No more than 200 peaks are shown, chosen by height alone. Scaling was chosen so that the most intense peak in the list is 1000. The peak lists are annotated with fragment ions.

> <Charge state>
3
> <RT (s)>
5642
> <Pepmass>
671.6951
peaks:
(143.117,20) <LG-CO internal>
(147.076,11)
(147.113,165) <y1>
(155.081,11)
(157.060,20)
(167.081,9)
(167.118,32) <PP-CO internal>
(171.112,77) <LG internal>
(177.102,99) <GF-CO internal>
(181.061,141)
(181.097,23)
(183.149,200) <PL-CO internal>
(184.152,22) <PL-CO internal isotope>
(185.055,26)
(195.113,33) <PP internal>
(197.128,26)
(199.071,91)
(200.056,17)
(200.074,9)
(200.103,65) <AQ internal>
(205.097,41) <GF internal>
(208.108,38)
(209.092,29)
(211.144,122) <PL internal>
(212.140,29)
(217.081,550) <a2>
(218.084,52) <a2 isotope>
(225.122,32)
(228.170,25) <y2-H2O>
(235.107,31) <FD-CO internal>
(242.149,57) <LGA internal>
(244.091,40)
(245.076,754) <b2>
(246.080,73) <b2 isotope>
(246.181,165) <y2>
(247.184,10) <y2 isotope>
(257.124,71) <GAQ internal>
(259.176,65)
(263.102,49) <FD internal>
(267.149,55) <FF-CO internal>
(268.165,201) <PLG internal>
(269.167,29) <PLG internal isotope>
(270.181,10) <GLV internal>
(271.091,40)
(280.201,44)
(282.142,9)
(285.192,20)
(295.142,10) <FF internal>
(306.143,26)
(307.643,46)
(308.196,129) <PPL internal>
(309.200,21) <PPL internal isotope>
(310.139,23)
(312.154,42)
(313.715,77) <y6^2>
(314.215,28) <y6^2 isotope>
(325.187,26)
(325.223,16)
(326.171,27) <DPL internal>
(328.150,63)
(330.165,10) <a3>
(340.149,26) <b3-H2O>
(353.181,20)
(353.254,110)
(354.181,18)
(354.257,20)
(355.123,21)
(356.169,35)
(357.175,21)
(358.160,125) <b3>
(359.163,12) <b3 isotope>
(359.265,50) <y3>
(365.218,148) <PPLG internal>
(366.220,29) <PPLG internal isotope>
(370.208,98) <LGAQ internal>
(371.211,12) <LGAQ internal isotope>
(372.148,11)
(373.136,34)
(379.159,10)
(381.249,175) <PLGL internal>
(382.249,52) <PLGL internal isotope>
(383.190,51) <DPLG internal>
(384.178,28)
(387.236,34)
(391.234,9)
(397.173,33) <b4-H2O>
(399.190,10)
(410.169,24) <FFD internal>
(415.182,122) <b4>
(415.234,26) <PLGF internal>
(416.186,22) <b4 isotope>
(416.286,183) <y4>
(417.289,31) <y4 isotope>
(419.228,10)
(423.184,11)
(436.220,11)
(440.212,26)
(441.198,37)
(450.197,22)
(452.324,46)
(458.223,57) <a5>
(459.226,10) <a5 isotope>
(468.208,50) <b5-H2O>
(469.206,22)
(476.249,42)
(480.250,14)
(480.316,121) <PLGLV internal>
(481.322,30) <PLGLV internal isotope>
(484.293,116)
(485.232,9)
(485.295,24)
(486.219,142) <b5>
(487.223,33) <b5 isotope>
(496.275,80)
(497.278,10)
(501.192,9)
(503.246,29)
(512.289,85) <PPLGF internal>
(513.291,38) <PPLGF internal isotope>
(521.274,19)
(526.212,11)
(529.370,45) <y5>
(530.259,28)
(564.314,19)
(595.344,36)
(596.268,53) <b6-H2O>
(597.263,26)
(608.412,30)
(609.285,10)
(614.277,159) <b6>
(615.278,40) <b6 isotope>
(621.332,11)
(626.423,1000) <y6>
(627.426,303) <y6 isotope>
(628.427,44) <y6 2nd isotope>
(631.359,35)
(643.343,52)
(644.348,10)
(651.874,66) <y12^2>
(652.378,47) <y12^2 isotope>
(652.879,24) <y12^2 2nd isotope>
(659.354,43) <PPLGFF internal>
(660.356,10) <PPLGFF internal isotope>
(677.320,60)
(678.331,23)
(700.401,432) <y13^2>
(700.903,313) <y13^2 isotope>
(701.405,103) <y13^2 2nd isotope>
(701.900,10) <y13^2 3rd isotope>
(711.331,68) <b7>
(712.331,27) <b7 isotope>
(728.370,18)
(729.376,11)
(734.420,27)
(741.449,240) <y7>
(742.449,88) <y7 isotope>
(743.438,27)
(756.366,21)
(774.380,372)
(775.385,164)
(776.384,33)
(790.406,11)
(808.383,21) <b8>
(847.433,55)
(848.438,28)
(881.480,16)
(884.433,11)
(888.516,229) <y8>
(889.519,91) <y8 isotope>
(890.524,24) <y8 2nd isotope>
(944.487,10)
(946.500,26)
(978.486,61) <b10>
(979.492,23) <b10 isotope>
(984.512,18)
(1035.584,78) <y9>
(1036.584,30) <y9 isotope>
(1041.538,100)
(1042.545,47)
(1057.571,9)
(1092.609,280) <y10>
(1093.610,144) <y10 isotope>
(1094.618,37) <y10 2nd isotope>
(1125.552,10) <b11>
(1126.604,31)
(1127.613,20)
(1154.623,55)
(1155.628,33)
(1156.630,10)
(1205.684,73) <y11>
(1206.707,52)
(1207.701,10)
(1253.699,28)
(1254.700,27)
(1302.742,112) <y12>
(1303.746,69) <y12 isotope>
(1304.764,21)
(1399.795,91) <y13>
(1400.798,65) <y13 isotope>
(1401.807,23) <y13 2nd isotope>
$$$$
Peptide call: DELGAQPPLGFFDPLGLVK
Confidence: confident, 99%
Chemical formula: C95H145N21O27 | Intensity explained: 73% | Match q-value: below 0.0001 | Taxon: Phaeodactylum tricornutum | Neutral mass: 2012.063 Da

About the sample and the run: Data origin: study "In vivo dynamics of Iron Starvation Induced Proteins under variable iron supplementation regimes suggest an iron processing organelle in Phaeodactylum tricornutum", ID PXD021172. Sample: Phaeodactylum tricornutum. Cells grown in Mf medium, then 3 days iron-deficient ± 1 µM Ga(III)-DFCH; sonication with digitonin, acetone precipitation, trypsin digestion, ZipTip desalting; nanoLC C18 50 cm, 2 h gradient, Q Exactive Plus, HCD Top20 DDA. Conditions of this sample: material: cells. The digest was prepared with trypsin. Spectra from Q Exactive Plus.